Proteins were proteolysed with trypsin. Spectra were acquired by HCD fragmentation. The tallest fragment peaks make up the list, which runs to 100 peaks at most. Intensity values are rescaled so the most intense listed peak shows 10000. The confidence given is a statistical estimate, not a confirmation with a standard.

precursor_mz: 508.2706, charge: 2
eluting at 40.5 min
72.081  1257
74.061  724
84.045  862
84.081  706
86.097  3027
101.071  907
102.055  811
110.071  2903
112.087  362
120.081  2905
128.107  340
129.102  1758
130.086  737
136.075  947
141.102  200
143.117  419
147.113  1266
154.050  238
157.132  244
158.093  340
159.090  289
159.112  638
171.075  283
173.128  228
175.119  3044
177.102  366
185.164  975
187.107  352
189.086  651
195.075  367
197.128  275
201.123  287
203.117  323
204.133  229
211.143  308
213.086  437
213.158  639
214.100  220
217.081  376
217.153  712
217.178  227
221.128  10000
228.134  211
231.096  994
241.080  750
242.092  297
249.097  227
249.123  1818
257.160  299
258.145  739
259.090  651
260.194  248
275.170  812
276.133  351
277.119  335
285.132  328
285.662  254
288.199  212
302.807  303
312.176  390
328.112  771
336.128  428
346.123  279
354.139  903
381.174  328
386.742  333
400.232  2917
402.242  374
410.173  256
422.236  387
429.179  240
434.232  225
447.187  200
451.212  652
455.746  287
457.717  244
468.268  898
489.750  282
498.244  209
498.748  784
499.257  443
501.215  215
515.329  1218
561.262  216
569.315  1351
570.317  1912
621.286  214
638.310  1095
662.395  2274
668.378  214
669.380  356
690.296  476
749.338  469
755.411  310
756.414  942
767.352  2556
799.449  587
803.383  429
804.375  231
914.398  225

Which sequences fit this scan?
SEHFINLR
ID confidence: very strong
Alternative assignments: none

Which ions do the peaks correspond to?
y1: 175.119
y2: 288.199
y3: 402.242
y4: 515.329
y5: 662.395
y6: 799.449
y6^2: 400.232
b2: 217.081
b3: 354.139
b4: 501.215
y1-NH3: 158.093
y7-H2O^2: 455.746
b3-H2O: 336.128
a2: 189.086
precursor-H2O^2: 499.257
imm E-H2O: 84.045
imm L/I: 86.097
imm E: 102.055
imm H: 110.071
imm R-NH3: 112.087
imm F: 120.081

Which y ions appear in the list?
y1, y2, y3, y4, y5 and y6.

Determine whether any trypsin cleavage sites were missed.
Zero.

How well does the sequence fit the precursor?
m/z (calc) = 508.2696; error = +1.9 ppm.

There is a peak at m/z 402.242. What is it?
It is y3 at m/z 402.242: the last 3 residues (NLR), charge 1+.